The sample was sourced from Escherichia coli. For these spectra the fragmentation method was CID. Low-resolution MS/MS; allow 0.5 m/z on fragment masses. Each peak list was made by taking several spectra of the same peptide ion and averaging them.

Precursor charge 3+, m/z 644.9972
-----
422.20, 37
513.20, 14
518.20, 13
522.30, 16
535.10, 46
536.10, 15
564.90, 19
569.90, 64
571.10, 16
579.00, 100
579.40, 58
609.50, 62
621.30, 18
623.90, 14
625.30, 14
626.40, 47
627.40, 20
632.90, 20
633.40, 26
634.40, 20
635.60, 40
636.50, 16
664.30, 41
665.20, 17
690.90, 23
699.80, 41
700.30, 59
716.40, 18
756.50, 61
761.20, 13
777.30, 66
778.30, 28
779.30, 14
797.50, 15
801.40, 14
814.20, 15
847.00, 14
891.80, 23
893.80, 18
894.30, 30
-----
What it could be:
1. IERGEMPETLLEIM[Oxidation]QK - 90%
Molecular formula: C82H141N21O28S2; Intensity explained: 54%; Protein match: Universal stress protein D (uspD, P0AAB8); Position in protein: 86-101; Taxon: Escherichia coli; Order taken from the database: I1-M6, P7-T9, M14-Q15
Annotated peaks:
422.20: y3
535.10: y4
664.30: y5
777.30: y6
609.50: y10++
716.40: b6
522.30: b9++
579.00: b10++
635.60: b11++
700.30: b12++
756.50: b13++
894.30: b15++
518.20: y4-NH3
536.10: y4 M+1
665.20: y5 M+1
778.30: y6 M+1